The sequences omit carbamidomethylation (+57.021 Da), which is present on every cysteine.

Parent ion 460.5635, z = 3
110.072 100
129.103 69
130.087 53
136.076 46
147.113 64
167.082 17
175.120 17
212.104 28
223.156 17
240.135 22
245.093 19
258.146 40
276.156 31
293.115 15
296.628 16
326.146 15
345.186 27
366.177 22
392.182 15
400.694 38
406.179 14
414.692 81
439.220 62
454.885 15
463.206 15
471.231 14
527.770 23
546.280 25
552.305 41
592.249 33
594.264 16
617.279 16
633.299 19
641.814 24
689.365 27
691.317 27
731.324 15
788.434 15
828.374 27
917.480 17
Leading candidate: PNNHEVHIYEK, very high, 99%
Modifications: none
Chemical formula: C61H90N18O19
Error: +4.1 ppm
Intensity explained: 82%
Source protein: Actin-related protein 2/3 complex subunit 1B (ARPC1B, O15143)
Residues: 27-37
Protein's organism: Homo sapiens
Assigned peaks: 147.113 is y1, 276.156 is y2, 439.220 is y3, 552.305 is y4, 689.365 is y5, 345.186 is y5++, 788.434 is y6, 917.480 is y7, 527.770 is y8++, 641.814 is y10++, 212.104 is b2, 326.146 is b3, 463.206 is b4, 592.249 is b5, 296.628 is b5++, 691.317 is b6, 828.374 is b7, 414.692 is b7++, 471.231 is b8++, 129.103 is y1-H2O, 130.087 is y1-NH3, 258.146 is y2-H2O, 633.299 is y10-NH3++, 406.179 is b7-NH3++, 454.885 is p-NH3+++, 293.115 is internal-YE, 366.177 is internal-HEV, 110.072 is immonium H, 136.076 is immonium Y

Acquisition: The sample comes from Homo sapiens. MS/MS fragmentation: HCD.